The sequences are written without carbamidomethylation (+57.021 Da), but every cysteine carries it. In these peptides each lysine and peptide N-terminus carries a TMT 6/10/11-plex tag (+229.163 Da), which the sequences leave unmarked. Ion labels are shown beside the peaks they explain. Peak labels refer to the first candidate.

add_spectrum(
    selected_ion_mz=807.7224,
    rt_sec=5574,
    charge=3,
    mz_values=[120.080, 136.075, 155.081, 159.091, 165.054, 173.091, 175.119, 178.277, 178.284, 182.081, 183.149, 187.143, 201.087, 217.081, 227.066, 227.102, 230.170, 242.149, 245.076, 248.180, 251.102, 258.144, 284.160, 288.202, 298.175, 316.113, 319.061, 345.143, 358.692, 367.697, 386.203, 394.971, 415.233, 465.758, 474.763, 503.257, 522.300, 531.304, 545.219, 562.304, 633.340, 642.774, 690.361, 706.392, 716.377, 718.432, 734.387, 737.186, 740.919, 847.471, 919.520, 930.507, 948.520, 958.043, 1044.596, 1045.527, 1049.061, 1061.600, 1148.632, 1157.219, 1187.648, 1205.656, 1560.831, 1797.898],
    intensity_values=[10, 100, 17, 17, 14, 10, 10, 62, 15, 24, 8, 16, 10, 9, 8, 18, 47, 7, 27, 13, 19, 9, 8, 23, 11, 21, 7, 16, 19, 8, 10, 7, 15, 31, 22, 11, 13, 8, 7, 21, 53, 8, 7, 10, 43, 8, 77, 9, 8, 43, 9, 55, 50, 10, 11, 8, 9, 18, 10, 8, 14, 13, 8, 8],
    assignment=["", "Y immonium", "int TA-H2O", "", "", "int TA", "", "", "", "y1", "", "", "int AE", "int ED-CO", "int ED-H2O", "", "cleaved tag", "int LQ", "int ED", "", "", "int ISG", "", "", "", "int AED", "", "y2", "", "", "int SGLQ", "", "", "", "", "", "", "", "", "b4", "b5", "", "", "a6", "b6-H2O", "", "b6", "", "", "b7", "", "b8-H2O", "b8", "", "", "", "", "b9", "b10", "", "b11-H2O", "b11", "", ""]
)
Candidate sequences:
1. SGSTATLTISGLQAEDEADYY: 50%
2. SGSTATLTISGIQAEDEADYY: 50%
These differ only by I and L, which have the same mass.
Observed mass: 2420.145 Da

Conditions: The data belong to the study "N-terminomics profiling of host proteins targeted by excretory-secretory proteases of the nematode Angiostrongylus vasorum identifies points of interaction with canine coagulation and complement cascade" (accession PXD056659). The study's record names Canis lupus familiaris and Angiostrongylus vasorum. Recorded for this sample: material: plasma (citrate); health: healthy; tmt channels: Angiostrongylus vasorum ESP-treated and PBS control, 5 dogs each; extract: post-polymer N-terminal peptides (TAILS). Proteins were digested with trypsin. MS/MS on Orbitrap Fusion Lumos, fragmentation by HCD.